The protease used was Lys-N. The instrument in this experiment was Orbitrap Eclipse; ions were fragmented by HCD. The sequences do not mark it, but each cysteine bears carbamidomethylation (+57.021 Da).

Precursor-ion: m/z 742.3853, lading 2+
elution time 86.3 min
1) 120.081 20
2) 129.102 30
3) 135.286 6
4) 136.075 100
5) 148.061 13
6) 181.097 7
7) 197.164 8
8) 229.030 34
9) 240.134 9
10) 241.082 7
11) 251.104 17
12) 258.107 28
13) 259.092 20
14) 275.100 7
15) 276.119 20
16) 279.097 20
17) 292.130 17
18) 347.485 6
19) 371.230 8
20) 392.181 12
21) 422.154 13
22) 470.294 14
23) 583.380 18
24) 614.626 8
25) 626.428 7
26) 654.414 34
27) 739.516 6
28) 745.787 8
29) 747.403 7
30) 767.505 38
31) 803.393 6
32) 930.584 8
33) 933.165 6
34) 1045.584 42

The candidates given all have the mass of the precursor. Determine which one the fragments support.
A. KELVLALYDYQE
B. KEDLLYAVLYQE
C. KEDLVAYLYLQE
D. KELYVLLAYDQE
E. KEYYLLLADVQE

A, i.e. KELVLALYDYQE.

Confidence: firm, 99%
Peak assignments:
148.061  y_1
276.119  y_2
371.230  b_3
470.294  b_4
583.380  b_5
654.414  b_6
767.505  b_7
930.584  b_8
1045.584  b_9
258.107  y_2-H2O
259.092  y_2-NH3
422.154  y_3-NH3
240.134  b_2-H2O
251.104  internal YD-CO
279.097  internal YD
292.130  internal YQ
392.181  internal LYD
136.075  immonium Y